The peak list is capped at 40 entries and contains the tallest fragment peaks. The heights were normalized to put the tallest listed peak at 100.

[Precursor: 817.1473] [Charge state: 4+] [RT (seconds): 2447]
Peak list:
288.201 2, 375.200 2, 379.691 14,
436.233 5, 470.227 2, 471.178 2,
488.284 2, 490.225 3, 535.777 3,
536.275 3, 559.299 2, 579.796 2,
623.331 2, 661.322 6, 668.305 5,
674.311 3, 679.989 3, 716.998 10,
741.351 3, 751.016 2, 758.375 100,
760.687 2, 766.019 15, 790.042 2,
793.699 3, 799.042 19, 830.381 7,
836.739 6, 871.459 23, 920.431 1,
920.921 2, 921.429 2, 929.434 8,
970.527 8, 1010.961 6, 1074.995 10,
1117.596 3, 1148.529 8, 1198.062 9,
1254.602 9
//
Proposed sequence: HTGTASTSTLLSYHDSPTYQFVIPNGSDIR
Certainty: strong
Mods: none
Calculated mass: 3264.5687 Da
Precursor error: -2.6 ppm
Bond coverage: 10 of 29
Source protein: Uncharacterized protein (31, Q9B090)
Assignments:
758.38 → y7
871.46 → y8
799.04 → b22+++
766.02 → b21+++
379.69 → y7++
1075.00 → b20++
717.00 → b20+++
1198.06 → b22++
1254.60 → b23++
970.53 → y9
929.43 → b18++
1148.53 → b21++
830.38 → b16++
1010.96 → b19++
836.74 → b23+++
661.32 → y6
436.23 → y8++
490.23 → int(PTYQ)
1117.60 → y10
536.28 → b11++ isotope
741.35 → y7-NH3
535.78 → b11++
674.31 → b19+++
623.33 → y11++
470.23 → b10-H2O++
471.18 → int(PNGSD)
488.28 → int(QFVI)
559.30 → y10++
375.20 → int(QFV)
288.20 → y2
920.43 → b18-H2O++

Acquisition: This one is from Mycobacterium phage Bxb1. The sample: material: purified phage particles; extract: SDS lysate, S-trap tryptic digest. Protease: trypsin. These spectra were measured on timsTOF Pro 2.